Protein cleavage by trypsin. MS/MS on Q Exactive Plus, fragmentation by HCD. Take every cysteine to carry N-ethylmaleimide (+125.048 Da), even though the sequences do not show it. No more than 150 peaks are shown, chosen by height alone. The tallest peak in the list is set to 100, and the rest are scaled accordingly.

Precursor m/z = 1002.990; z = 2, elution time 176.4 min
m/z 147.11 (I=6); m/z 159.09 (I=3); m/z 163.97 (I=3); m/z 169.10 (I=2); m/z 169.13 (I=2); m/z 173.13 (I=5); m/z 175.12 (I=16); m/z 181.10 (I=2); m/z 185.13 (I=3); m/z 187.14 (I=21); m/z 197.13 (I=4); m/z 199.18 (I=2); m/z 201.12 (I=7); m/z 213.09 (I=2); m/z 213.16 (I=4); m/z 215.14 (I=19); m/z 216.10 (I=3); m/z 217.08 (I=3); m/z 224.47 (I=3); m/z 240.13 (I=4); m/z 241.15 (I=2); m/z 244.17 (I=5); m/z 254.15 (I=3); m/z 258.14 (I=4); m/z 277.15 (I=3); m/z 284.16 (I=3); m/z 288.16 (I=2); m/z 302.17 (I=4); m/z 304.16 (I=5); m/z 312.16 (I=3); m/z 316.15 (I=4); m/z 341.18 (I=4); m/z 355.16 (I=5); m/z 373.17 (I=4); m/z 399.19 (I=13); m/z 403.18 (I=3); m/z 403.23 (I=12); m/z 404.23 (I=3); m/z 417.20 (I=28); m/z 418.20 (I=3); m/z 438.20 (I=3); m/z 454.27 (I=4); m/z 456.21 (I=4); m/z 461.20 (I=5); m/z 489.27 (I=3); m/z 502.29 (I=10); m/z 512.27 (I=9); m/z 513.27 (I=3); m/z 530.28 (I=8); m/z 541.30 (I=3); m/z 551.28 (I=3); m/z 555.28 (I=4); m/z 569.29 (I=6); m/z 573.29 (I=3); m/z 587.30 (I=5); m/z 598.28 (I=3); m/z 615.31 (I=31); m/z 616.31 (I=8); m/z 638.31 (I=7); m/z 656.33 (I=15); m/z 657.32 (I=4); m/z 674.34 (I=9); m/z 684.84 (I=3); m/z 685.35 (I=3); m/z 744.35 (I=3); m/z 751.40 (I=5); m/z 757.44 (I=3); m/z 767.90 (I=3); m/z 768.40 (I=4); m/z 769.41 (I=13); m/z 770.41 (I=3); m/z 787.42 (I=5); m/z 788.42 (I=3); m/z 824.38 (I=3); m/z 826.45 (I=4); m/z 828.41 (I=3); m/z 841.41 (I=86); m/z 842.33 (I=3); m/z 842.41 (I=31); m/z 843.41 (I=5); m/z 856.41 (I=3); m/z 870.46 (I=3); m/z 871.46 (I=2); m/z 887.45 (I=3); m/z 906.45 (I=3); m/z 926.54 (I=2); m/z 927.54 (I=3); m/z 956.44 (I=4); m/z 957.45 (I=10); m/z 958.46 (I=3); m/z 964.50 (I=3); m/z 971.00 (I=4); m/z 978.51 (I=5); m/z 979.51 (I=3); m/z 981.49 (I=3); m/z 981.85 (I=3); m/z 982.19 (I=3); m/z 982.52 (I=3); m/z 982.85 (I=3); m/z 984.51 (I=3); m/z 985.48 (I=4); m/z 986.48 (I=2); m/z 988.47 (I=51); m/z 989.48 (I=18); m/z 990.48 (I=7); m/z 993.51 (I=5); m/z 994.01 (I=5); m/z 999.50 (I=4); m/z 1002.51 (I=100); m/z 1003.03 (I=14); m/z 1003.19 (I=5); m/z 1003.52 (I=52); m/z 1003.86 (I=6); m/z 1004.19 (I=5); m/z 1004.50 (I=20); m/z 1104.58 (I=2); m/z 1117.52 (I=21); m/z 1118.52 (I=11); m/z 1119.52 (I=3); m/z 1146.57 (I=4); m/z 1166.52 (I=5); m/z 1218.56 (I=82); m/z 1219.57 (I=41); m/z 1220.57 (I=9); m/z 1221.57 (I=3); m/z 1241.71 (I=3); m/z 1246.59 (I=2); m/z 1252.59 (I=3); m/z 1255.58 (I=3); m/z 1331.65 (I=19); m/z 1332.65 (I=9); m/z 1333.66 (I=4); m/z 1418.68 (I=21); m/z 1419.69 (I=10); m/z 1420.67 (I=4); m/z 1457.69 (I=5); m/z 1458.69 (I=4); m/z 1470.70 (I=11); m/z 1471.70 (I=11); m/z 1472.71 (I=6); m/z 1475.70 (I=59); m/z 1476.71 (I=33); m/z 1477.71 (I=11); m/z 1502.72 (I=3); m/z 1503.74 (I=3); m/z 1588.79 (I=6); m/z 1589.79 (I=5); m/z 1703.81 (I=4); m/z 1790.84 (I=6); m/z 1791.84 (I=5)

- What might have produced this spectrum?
  TLSDIGSITEFPEPDVER
Probability: 0.99

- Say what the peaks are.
  175.12  y1
304.16  y2
403.23  y3
615.31  y5
744.35  y6
841.41  y7
988.47  y8
1117.52  y9
1218.56  y10
1331.65  y11
1418.68  y12
1475.70  y13
1588.79  y14
1703.81  y15
1790.84  y16
215.14  b2
302.17  b3
417.20  b4
530.28  b5
587.30  b6
674.34  b7
787.42  b8
598.28  y5-NH3
824.38  y7-NH3
1457.69  y13-H2O
197.13  b2-H2O
284.16  b3-H2O
399.19  b4-H2O
512.27  b5-H2O
569.29  b6-H2O
656.33  b7-H2O
769.41  b8-H2O
870.46  b9-H2O
999.50  b10-H2O
1146.57  b11-H2O
187.14  a2
502.29  a5
173.13  LS-CO internal
201.12  LS internal
213.09  PD internal
240.13  IGS-H2O internal
258.14  IGS internal
312.16  PDV internal
316.15  LSD internal
373.17  SDIG internal
404.23  y3 isotope
418.20  b4 isotope
513.27  b5-H2O isotope
616.31  y5 isotope
657.32  b7-H2O isotope
770.41  b8-H2O isotope
788.42  b8 isotope
842.41  y7 isotope
843.41  y7 2nd isotope
871.46  b9-H2O isotope
989.48  y8 isotope
990.48  y8 2nd isotope
1118.52  y9 isotope
1119.52  y9 2nd isotope
1219.57  y10 isotope
1220.57  y10 2nd isotope
1221.57  y10 3rd isotope
1332.65  y11 isotope
1333.66  y11 2nd isotope
1419.69  y12 isotope
1458.69  y13-H2O isotope
1476.71  y13 isotope
1477.71  y13 2nd isotope
1589.79  y14 isotope
1791.84  y16 isotope